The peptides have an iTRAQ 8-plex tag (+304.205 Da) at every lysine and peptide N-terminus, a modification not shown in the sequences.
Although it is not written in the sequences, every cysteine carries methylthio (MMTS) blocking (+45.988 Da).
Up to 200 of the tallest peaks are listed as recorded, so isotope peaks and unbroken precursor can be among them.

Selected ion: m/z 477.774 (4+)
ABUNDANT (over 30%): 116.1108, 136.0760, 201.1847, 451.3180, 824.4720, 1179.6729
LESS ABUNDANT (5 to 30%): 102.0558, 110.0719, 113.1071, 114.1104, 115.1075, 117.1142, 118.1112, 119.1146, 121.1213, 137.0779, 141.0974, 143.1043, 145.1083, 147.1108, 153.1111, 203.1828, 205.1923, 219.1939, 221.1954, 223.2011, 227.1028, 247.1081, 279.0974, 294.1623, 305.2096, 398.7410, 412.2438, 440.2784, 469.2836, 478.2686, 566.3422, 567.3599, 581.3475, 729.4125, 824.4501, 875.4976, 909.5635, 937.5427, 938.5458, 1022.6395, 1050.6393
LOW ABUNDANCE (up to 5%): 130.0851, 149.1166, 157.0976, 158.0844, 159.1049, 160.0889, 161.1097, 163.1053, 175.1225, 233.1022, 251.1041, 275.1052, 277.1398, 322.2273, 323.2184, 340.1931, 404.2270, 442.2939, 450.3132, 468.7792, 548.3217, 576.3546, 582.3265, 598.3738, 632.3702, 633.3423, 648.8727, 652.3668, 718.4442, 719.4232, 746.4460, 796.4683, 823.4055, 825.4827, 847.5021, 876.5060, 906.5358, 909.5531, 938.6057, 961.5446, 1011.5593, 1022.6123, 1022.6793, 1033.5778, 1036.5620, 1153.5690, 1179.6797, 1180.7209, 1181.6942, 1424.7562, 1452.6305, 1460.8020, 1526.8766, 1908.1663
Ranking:
- HRPELIEYDK	0.99
Mods: only the fixed ones
Explained intensity: 54%
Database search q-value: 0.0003
Source protein: Alpha-actinin-4 (ACTN4, O43707)
Protein positions: 205-214
Neutral mass: 1907.067 Da
Residues the ladder does not order: H1-R2, P3-E4
Annotation: immonium E = 102.06 | immonium H = 110.07 | reporter ion = 113.11 | reporter ion = 114.11 | reporter ion = 115.11 | reporter ion = 116.11 | reporter ion = 117.11 | reporter ion = 118.11 | reporter ion = 119.11 | reporter ion = 121.12 | immonium Y = 136.08 | immonium Y 13C = 137.08 | b4-NH3 2+ = 404.23 | y1 = 451.32 | b5 2+ = 469.28 | y2 = 566.34 | b2-NH3 = 581.35 | b2 = 598.37 | y3 = 729.41 | b4 = 824.47 | b4 13C = 825.48 | a5 = 909.56 | b5 = 937.54 | a6 = 1022.64 | b6 = 1050.64 | b7 = 1179.68

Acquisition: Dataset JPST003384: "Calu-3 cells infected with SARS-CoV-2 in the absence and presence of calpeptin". The sample derives from Homo sapiens. Sample details: strain: Calu-3; material: cells. The enzyme used for digestion was trypsin. Instrument: TripleTOF 5600.